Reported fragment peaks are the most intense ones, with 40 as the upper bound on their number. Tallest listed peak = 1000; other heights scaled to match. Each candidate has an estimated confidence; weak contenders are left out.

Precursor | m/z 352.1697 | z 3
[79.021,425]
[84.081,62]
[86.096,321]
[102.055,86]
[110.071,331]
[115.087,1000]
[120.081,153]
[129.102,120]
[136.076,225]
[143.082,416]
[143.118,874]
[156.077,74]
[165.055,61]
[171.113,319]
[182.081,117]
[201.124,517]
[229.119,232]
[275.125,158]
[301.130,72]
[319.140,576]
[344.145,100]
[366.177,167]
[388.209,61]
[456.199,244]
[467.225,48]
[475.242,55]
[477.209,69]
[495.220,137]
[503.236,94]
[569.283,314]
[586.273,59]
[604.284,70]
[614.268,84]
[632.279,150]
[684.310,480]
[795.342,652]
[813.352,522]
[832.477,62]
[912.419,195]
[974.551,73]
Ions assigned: 182.081 is y1 +Y, 319.140 is y2 +H, 456.199 is y3 +H, 569.283 is y4 +L, 684.310 is y5 +D, 813.352 is y6 +E, 912.419 is y7 +V, 143.082 is b2 +AA, 301.130 is y2-H2O, 795.342 is y6-H2O, 115.087 is a2, 143.118 is AV-CO internal, 171.113 is AV internal, 201.124 is VE-CO internal, 229.119 is VE internal, 275.125 is HH internal, 344.145 is VED internal, 366.177 is DLH internal, 388.209 is LHH internal, 495.220 is EDLH internal, 503.236 is DLHH internal, 86.096 is immonium L/I, 102.055 is immonium E, 110.071 is immonium H, 136.076 is immonium Y
Rank 1: AAVEDLHHY, 99%
Modified residues: none | Molecular formula: C47H67N13O15 | Monoisotopic mass: 1053.4880 Da | Mass error: -0.7 ppm | Matched intensity: 84% | Organism: Homo sapiens | Precursor neutral mass: 1053.487 Da

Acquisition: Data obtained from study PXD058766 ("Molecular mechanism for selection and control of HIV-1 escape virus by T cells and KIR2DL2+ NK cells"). Species in the dataset: Homo sapiens and Human immunodeficiency virus 1. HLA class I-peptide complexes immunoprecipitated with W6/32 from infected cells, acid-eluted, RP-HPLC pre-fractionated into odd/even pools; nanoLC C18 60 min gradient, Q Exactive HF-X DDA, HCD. Sample details: strain: CD4.221-C*12:02; material: B lymphoblastoid cells; treatment: HIV-1 NL4-3 PolV472A infection; genotype: virus Pol V472A mutant; time: 3 days post infection; extract: HLA class I peptides (W6/32 immunoprecipitation); fraction: even fraction pool. Which protease was used? None; the peptides were measured undigested.